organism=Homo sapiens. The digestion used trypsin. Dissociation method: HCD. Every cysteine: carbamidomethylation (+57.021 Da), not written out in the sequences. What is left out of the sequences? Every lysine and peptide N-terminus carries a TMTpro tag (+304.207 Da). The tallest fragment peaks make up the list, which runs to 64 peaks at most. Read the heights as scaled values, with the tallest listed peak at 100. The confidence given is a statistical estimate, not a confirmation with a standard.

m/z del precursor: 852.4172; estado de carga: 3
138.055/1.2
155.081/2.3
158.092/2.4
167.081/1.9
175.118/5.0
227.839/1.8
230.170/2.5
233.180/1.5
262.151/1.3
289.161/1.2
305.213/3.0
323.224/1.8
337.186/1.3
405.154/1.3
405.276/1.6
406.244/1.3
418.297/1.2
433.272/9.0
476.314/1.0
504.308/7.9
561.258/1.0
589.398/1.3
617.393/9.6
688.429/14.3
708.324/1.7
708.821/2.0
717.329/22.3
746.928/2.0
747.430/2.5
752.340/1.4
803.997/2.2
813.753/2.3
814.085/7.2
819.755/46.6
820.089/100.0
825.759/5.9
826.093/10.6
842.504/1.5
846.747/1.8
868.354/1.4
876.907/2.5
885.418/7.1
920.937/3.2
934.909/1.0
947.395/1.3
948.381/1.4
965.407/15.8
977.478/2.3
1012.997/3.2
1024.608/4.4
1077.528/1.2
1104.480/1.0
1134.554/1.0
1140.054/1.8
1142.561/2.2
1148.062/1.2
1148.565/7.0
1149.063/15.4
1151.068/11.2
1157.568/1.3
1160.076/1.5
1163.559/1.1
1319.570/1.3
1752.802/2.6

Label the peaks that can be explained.
175.12 y1 | 262.15 y2 | 868.35 y9 | 965.41 y10 | 561.26 y11^2 | 717.33 y14^2 | 433.27 b1 | 504.31 b2 | 617.39 b3 | 688.43 b4 | 842.50 b6 | 158.09 y1-NH3 | 405.15 y3-NH3 | 947.40 y10-H2O | 948.38 y10-NH3 | 1104.48 y11-NH3 | 1319.57 y13-NH3 | 708.32 y14-H2O^2 | 708.82 y14-NH3^2 | 885.42 y18-H3PO4^2 | 920.94 y19-H3PO4^2 | 977.48 y20-H3PO4^2 | 1013.00 y21-H3PO4^2 | 1024.61 b8-H3PO4 | 746.93 b12-H3PO4^2 | 405.28 a1 | 476.31 a2 | 589.40 a3 | 819.76 p-H3PO4^3 | 155.08 int(PG) | 305.21 cleaved tag | 747.43 b12-H3PO4^2 13C | 820.09 p-H3PO4^3 13C

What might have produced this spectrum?
- QALAPGLS(+79.97)PSQRPGGSSSACSR [secure]

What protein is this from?
Cell cycle regulator of non-homologous end joining (CYREN, Q9BWK5), residues 116 to 137.

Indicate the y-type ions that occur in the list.
y1, y2, y9, y10, y11 and y14.

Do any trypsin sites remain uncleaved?
No, none.